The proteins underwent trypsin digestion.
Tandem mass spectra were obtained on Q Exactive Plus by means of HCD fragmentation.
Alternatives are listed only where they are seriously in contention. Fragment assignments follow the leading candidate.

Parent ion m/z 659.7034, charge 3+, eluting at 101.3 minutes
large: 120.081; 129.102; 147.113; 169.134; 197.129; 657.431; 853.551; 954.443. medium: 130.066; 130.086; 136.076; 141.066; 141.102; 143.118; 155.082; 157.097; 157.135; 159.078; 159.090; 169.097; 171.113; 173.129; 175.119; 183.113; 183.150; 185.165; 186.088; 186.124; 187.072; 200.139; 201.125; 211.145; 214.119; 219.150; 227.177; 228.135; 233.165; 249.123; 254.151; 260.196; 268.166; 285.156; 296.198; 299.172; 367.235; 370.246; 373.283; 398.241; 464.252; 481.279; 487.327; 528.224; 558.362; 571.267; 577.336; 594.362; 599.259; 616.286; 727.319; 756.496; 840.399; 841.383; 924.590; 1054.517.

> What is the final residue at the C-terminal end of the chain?
Lysine [K].

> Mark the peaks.
147.113  y1
260.196  y2
373.283  y3
487.327  y4
558.362  y5
657.431  y6
756.496  y7
853.551  y8
924.590  y9
187.072  b2
528.224  b5
599.259  b6
727.319  b7
840.399  b8
954.443  b10
129.102  y1-H2O
130.086  y1-NH3
370.246  y7-NH3 2+
159.078  a2
571.267  a6
214.119  int GGV
228.135  int LGG
268.166  int VAP
285.156  int VAN
296.198  int PVV
299.172  int QLG
367.235  int VAPV
398.241  int VANI
481.279  int PVVAN
594.362  int PVVANI
120.081  imm F

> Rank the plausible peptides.
DAFGHAQLGGVAPVVANIIK 0.99

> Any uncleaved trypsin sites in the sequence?
It has none.

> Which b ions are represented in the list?
b2, b5, b6, b7, b8 and b10.

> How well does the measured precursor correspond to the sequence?
Calc. m/z 659.7021, error +2.0 ppm.